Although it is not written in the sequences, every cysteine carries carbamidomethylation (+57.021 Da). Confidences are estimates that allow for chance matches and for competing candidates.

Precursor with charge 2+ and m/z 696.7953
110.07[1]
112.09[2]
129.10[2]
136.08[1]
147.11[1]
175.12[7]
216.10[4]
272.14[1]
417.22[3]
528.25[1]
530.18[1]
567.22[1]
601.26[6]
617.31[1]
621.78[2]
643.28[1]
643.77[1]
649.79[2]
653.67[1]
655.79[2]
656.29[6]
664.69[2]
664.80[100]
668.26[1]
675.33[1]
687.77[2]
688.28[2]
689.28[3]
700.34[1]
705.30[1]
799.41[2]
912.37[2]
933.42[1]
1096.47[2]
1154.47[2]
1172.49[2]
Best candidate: SQYEVM[+15.9949]AEQNR plus a sodium ion in place of a proton (+21.982 Da), site not determined
Probability: 0.40
Observed mass: 1391.576 Da
Peak annotations:
immonium R-NH3	112.09
immonium Y	136.08
y1	175.12
b2	216.10
y2-NH3	272.14
y3	417.22
y4-H2O	528.25
precursor-CH4SO 2+	664.80
precursor-NH3 2+	688.28
y6-CH4SO	700.34
y7-CH4SO	799.41
b8-CH4SO	912.37
b10-CH4SO	1154.47

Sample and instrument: The analysed material came from Homo sapiens. Experimental condition: material: integrin adhesion complexes from keratinocytes; time: 72 h culture; extract: DTBP-crosslinked integrin adhesion complex isolation, in-gel trypsin digestion. Peptides were produced with trypsin as the protease. Measurements were performed with Q Exactive HF as the instrument.